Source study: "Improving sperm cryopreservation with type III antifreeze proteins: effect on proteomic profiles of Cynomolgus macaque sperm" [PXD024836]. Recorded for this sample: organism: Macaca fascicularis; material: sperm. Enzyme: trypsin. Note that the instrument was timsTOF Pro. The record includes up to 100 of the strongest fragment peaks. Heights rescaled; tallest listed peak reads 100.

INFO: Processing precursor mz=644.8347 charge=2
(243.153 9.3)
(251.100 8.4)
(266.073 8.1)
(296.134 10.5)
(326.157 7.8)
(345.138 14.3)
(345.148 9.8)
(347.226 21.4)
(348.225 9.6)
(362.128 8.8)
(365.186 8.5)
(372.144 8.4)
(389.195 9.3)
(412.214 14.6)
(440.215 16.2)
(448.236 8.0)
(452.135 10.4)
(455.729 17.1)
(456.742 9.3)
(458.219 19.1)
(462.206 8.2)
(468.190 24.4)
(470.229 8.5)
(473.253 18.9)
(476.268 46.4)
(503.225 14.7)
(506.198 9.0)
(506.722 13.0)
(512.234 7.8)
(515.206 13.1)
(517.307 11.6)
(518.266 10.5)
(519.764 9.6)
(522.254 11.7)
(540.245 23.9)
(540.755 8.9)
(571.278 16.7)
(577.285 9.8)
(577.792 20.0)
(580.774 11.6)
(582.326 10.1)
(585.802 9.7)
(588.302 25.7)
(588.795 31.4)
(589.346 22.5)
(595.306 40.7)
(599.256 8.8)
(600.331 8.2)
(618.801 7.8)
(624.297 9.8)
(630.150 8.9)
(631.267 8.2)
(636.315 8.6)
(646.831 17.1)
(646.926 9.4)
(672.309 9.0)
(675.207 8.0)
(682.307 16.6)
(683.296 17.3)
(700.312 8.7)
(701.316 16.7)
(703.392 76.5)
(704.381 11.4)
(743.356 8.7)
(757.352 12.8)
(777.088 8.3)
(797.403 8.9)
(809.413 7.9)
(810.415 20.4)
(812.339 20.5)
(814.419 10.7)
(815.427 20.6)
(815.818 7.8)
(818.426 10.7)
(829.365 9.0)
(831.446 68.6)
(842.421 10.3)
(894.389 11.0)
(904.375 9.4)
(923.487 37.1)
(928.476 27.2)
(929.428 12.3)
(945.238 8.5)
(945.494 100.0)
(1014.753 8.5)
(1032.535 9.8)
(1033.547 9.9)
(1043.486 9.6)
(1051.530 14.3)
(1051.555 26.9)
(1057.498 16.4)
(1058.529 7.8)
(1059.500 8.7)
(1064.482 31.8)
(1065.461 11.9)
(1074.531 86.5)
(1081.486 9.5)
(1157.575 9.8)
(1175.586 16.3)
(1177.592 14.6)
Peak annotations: 347.226: y3 +TVK, 476.268: y4 +E, 589.346: y5 +L, 703.392: y6 +N, 831.446: y7 +Q, 945.494: y8 +N, 473.253: y8^2, 1074.531: y9 +E, 1175.586: y10 +T, 588.302: y10^2, 458.219: b4, 700.312: b6 +QN, 1043.486: b9 +LET, 814.419: y7-17, 928.476: y8-17, 1057.498: y9-17, 1157.575: y10-18, 440.215: b4-18, 682.307: b6-18, 683.296: b6-17, 636.315: p-17^2, 345.138: int TEN, 470.229: int NQNL
Leading candidate: LTENQNLETVK
Match probability: 0.99
Modified residues: none; Calculated mass: 1287.6670 Da; Bonds covered: 9 of 10; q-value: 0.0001; Peptide ends: one end was not made by the enzyme